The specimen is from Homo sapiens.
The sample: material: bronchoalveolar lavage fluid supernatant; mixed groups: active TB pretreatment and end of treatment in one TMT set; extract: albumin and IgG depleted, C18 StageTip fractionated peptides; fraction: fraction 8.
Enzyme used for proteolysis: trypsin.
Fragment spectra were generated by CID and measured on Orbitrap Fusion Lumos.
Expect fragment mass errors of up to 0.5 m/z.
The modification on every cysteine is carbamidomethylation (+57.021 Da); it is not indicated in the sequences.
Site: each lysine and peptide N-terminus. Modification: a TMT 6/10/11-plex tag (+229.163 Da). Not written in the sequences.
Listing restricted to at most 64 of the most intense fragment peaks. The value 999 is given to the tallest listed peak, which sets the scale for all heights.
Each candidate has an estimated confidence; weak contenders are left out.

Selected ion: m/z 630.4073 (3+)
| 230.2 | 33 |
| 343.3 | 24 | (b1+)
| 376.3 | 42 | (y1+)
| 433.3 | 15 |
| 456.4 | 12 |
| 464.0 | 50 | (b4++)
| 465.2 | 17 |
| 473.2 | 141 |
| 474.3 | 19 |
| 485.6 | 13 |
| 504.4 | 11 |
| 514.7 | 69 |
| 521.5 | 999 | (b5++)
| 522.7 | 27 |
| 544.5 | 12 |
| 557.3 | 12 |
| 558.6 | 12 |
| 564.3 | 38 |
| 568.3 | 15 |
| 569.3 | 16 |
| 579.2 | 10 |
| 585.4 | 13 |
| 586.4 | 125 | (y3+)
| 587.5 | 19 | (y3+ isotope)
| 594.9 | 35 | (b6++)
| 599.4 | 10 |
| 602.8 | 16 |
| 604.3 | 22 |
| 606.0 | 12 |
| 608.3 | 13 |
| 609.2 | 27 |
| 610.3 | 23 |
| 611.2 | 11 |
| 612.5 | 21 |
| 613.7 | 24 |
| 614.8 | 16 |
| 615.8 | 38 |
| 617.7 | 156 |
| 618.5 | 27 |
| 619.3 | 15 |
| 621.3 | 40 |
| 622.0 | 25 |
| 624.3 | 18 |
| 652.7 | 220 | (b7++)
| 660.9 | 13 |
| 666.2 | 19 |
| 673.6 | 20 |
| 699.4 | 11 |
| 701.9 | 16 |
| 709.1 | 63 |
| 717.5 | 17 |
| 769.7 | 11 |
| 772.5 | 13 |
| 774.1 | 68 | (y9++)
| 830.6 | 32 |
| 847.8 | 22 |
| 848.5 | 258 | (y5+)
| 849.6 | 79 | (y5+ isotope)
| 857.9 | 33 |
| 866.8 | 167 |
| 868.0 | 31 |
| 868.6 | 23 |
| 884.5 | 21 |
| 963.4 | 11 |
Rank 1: IIIKN[+0.9840]FDIPK (very high, 99%)
Modifications: deamidation on N5 | Molecular formula: C82[13C]12H156N15[15N]3O21 | Calculated mass: 1888.2006 Da | Precursor error: -0.3 ppm | Protein match: Prolactin-inducible protein (PIP, P12273) | Organism: Homo sapiens